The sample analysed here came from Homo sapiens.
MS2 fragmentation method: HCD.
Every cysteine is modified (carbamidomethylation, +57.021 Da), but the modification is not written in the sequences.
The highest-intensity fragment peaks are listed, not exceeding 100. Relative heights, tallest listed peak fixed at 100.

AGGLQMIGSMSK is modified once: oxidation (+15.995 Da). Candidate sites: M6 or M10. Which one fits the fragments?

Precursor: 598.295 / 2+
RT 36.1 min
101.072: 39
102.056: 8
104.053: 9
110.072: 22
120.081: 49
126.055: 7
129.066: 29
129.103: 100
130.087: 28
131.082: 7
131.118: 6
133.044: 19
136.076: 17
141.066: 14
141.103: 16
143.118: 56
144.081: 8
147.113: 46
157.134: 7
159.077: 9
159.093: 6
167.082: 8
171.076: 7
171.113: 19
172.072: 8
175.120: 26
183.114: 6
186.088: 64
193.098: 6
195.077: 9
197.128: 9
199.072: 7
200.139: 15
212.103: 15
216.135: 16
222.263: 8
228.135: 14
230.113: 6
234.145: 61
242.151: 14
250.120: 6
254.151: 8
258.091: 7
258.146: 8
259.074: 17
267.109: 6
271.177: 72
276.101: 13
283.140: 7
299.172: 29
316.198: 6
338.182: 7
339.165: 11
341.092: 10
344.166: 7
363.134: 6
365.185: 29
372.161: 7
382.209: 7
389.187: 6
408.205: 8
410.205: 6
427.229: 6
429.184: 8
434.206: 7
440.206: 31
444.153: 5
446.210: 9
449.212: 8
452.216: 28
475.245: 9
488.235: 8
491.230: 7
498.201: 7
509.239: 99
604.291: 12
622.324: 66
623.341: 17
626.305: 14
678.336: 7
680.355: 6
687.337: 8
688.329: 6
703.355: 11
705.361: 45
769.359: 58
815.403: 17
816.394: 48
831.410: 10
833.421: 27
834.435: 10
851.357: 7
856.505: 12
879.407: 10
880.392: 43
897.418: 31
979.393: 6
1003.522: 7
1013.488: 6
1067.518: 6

The modification sits at M6, so the peptide is AGGLQM[+15.9949]IGSMSK. Placement on M6 fits y3 at 365.185, y5 at 509.239 and y6 at 622.324; placement on M10 does not.

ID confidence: 99%
Annotation: {"129.103": "y1-18", "509.239": "y5", "271.177": "a4", "622.324": "y6", "186.088": "b3", "234.145": "y2", "769.359": "y7", "143.118": "internal-GL-28", "147.113": "y1", "705.361": "y7-64", "880.392": "y8-17", "101.072": "a2", "440.206": "y8-18^2+", "897.418": "y8", "299.172": "b4", "365.185": "y3", "129.066": "b2", "130.087": "y1-17", "452.216": "y4", "833.421": "y8-64", "171.113": "internal-GL", "216.135": "y2-18", "228.135": "internal-GGL", "242.151": "internal-LQ", "276.101": "internal-QM[+15.9949]", "879.407": "y8-18", "831.410": "b9", "446.210": "internal-GLQM[+15.9949]", "104.053": "immonium M", "258.146": "internal-IGS", "449.212": "y8^2+", "491.230": "y5-18", "434.206": "y4-18", "1003.522": "y10-64", "427.229": "b5", "389.187": "internal-LQM[+15.9949]", "1067.518": "y10", "410.205": "b5-17", "363.134": "internal-GSMS"}